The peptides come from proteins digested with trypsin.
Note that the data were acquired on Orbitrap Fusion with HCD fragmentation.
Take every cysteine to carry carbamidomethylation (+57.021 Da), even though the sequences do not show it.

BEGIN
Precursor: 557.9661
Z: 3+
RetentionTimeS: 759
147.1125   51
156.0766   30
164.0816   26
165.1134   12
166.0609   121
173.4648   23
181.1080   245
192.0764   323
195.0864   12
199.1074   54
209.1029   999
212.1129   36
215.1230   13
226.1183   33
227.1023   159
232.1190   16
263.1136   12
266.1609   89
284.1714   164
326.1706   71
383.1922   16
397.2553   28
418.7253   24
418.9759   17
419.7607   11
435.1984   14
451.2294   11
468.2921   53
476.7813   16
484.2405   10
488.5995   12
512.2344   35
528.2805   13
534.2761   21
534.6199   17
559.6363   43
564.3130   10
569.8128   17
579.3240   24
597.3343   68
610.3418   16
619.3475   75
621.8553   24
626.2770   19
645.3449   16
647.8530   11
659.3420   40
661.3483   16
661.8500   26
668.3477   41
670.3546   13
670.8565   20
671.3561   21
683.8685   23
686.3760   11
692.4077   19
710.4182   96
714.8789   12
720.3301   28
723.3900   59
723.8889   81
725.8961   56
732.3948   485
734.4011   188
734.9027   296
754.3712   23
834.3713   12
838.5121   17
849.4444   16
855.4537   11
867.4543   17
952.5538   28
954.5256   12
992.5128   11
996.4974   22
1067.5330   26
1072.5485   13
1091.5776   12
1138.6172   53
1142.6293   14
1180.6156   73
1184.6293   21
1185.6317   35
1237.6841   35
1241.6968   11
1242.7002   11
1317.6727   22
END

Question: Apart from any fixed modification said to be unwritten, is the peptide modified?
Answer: No.

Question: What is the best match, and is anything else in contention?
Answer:
#1 AHPEVGENKLEAIHK, 0.99

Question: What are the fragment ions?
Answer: 209.1029: b2+; 732.3948: y13++; 181.1080: a2+; 284.1714: y2+; 227.1023: internal PE; 710.4182: y6+; 266.1609: y2-H2O+; 723.8889: y13-NH3++; 619.3475: y11++; 326.1706: internal PEV; 597.3343: y5+; 723.3900: y13-H2O++; 199.1074: internal PE-CO; 1138.6172: y10+; 468.2921: y4+; 147.1125: y1+; 1237.6841: y11+; 512.2344: internal PEVGE; 397.2553: y3+; 720.3301: b7+; 952.5538: y8+; 579.3240: y5-H2O+; 683.8685: y12++; 692.4077: y6-H2O+; 626.2770: internal PEVGEN; 569.8128: y10++; 838.5121: y7+; 476.7813: y8++; 610.3418: y11-H2O++; 383.1922: internal PEVG; 435.1984: b4+; 488.5995: y13+++; 834.3713: b8+; 451.2294: internal EAIH; 419.7607: y7++